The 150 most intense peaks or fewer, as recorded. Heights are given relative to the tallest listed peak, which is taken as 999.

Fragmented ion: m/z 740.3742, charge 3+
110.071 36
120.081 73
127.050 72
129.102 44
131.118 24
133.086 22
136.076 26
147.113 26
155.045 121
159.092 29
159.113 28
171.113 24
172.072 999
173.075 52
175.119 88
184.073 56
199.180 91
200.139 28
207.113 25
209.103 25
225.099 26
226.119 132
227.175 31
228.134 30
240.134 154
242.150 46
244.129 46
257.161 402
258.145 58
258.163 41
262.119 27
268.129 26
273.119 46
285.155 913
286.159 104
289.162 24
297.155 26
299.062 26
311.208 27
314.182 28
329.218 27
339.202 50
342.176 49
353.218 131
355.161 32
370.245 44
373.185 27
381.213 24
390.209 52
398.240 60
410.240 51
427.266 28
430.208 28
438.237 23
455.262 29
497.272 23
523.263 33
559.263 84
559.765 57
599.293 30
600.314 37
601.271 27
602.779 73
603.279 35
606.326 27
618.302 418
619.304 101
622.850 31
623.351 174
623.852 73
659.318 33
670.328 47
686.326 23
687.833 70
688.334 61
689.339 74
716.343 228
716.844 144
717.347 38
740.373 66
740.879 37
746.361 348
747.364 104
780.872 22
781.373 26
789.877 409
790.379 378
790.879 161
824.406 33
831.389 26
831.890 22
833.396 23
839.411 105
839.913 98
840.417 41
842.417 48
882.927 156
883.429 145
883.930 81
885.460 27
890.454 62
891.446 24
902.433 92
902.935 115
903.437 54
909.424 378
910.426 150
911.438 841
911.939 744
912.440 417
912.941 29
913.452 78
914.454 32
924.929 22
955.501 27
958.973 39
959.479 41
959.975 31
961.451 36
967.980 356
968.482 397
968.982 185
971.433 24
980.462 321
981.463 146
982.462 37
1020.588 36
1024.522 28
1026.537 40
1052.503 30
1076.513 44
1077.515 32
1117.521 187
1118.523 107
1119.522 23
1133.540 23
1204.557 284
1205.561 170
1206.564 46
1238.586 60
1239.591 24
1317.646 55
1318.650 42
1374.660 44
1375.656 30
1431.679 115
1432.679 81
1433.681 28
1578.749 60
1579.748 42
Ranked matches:
- GNIIGSVFGGLSHAYGAPMTNR, 99%
Mods: none
Intensity explained: 87%
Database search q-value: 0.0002
Source protein: Ribonuclease III domain (A0A0F7SFG7)
Precursor neutral mass: 2218.101 Da
Explained peaks: y(1) = 175.119, y(2) = 289.162, y(3) = 390.209, y(5) = 618.302, y(6) = 689.339, y(7) = 746.361, y(8) = 909.424, y(9) = 980.462, y(10) = 1117.521, y(10)^2 = 559.263, y(11) = 1204.557, y(11)^2 = 602.779, y(12) = 1317.646, y(12)^2 = 659.318, y(13) = 1374.660, y(13)^2 = 687.833, y(14) = 1431.679, y(14)^2 = 716.343, y(15) = 1578.749, y(15)^2 = 789.877, y(16)^2 = 839.411, y(17)^2 = 882.927, y(18)^2 = 911.438, y(19)^2 = 967.980, y(20)^2 = 1024.522, b(2) = 172.072, b(3) = 285.155, b(4) = 398.240, b(5) = 455.262, y(3)-17 = 373.185, y(5)-17 = 601.271, y(15)-18^2 = 780.872, y(18)-18^2 = 902.433, y(19)-18^2 = 958.973, b(2)-17 = 155.045, b(3)-17 = 268.129, b(4)-17 = 381.213, b(5)-17 = 438.237, b(7)-18 = 623.351, a(3) = 257.161, a(4) = 370.245, a(5) = 427.266, parent^3 = 740.373, IG internal = 171.113, II-28 internal = 199.180, NI-28 internal = 200.139, HA internal = 209.103, SH internal = 225.099, GAP internal = 226.119, II internal = 227.175, NI internal = 228.134, IGS-18 internal = 240.134, GSV internal = 244.129, IGS internal = 258.145, FGG internal = 262.119, Imm-H = 110.071, Imm-F = 120.081, Imm-Y = 136.076, b(2) M+1 = 173.075, a(3) M+1 = 258.163, b(3) M+1 = 286.159, y(10)^2 M+1 = 559.765, y(11)^2 M+1 = 603.279, y(5) M+1 = 619.304, y(13)^2 M+1 = 688.334, y(14)^2 M+1 = 716.844, y(14)^2 M+2 = 717.347, y(7) M+1 = 747.364, y(15)-18^2 M+1 = 781.373, y(15)^2 M+1 = 790.379, y(15)^2 M+2 = 790.879, y(16)^2 M+1 = 839.913, y(16)^2 M+2 = 840.417, y(17)^2 M+1 = 883.429, y(17)^2 M+2 = 883.930, y(18)-18^2 M+1 = 902.935, y(18)-18^2 M+2 = 903.437, y(8) M+1 = 910.426, y(18)^2 M+1 = 911.939, y(18)^2 M+2 = 912.440, y(18)^2 M+3 = 912.941, y(19)-18^2 M+1 = 959.479, y(19)-18^2 M+2 = 959.975, y(19)^2 M+1 = 968.482, y(19)^2 M+2 = 968.982, y(9) M+1 = 981.463, y(9) M+2 = 982.462, y(10) M+1 = 1118.523, y(10) M+2 = 1119.522, y(11) M+1 = 1205.561, y(11) M+2 = 1206.564, y(12) M+1 = 1318.650, y(13) M+1 = 1375.656, y(14) M+1 = 1432.679, y(14) M+2 = 1433.681, y(15) M+1 = 1579.748

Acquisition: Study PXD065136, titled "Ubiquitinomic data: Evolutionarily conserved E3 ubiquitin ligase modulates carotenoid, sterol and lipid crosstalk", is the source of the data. Species of origin: Phaffia rhodozyma. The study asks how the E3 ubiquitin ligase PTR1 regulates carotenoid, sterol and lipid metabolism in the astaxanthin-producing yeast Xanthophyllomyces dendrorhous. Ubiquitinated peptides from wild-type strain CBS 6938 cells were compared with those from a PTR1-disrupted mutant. The sample: strain: CBS 6938; material: cells; time: 12 h culture; extract: K-ε-GG ubiquitin remnant peptide enrichment. The protein sample was treated with trypsin for digestion. Mass spectrometer: Q Exactive HF-X. Fragmentation method: HCD.